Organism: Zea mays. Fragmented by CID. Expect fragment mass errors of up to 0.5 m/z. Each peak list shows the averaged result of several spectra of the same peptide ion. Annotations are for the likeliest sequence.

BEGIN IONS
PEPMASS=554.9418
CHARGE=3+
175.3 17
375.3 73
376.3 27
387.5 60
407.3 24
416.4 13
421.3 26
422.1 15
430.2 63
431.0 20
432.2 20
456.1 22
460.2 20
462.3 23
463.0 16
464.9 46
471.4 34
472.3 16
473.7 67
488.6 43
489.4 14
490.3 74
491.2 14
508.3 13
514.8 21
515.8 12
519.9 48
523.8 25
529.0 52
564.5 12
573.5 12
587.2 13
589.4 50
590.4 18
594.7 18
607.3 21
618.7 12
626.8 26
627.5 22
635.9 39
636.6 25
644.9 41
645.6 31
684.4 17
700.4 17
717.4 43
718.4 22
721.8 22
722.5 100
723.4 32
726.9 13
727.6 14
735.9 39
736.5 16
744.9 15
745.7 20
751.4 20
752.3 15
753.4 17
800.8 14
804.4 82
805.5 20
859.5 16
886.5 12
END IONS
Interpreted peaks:
175.3: y1
375.3: y3
490.3: y4
589.4: y5
717.4: y6
804.4: y7
471.4: y8(2+)
529.0: y9(2+)
508.3: b2
722.5: b4
859.5: b5
430.2: b5(2+)
473.7: b6(2+)
644.9: b9(2+)
744.9: b11(2+)
700.4: y6-NH3
464.9: b6-H2O(2+)
635.9: b9-H2O(2+)
491.2: y4 isotope
590.4: y5 isotope
718.4: y6 isotope
723.4: b4 isotope
805.5: y7 isotope
Proposed peptide: [TMT6plex]-MFVDHSQVDAER [almost certain]
Modified residues: a TMT 6/10/11-plex tag on the N-terminus
Molecular formula: C68[13C]4H112N19[15N]O23S
Intensity explained: 52%
Backbone bonds with an ion: 9 of 11